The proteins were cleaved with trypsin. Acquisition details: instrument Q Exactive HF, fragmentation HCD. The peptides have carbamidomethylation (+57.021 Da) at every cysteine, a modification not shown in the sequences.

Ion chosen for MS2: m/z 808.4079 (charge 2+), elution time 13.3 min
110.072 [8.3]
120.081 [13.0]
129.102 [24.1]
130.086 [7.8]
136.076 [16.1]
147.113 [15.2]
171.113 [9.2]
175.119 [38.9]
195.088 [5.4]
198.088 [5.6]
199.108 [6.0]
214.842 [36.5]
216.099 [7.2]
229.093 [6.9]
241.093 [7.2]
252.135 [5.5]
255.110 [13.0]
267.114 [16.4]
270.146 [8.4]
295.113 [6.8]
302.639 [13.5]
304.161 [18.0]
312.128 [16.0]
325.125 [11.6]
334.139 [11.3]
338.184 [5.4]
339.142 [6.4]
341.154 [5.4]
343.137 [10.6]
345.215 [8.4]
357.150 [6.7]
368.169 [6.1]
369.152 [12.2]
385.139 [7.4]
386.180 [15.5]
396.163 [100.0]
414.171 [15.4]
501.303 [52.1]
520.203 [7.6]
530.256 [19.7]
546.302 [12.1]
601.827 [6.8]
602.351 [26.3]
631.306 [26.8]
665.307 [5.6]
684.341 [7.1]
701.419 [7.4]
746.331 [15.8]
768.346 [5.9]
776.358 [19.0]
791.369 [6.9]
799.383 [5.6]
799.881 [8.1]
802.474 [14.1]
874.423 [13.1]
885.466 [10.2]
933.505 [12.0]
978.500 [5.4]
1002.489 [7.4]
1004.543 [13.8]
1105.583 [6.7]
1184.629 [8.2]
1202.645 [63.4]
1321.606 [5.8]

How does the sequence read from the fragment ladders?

From precursor m/z 808.4079 and charge 2+, the neutral mass comes to 1614.801 Da.

Series: y; read from: C-terminus; start: water plus a proton (19.018):
y1 147.113: +128.095 = K
y(n) 501.303: +354.190 = a stretch of undetermined residues
y(n) 602.351: +101.048 = T
y(n) 701.419: +99.068 = V
y(n) 802.474: +101.055 = T
y(n) 933.505: +131.031 = M
y(n) 1004.543: +71.038 = A
y(n) 1105.583: +101.040 = T
y(n) 1202.645: +97.062 = P
How far from the last y ion to MH+? 413.16 = a stretch of undetermined residues

b fragments, read from the N-terminus, starting with one proton (1.007):
b(n) 229.093: +228.086 = a gap (could be M + P, or N + N, in either order)
b(n) 343.137: +114.044 = maybe N, or G + G
b(n) 414.171: +71.034 = A

The steps fix [228.086 Da][114.044 Da]APTAMTVT[354.190 Da]K, where a mass stands for residues that they leave open.

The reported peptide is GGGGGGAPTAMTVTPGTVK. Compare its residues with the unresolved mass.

228.086 = GGGG (calculated 228.086)
114.044 = GG (calculated 114.043)
354.190 = PGTV (calculated 354.190)
The peptide's calculated mass is 1614.804 Da.

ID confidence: 99%
Assignments:
129.102 → y1-H2O
130.086 → y1-NH3
147.113 → y1
171.113 → int. PT-CO
199.108 → int. PT
229.093 → b4
252.135 → int. APT-H2O
270.146 → int. APT
325.125 → b6-H2O
343.137 → b6
386.180 → a7
396.163 → b7-H2O
414.171 → b7
501.303 → y5
601.827 → y12^2
602.351 → y6
665.307 → b10-H2O
701.419 → y7
802.474 → y8
933.505 → y9
1004.543 → y10
1105.583 → y11
1184.629 → y12-H2O
1202.645 → y12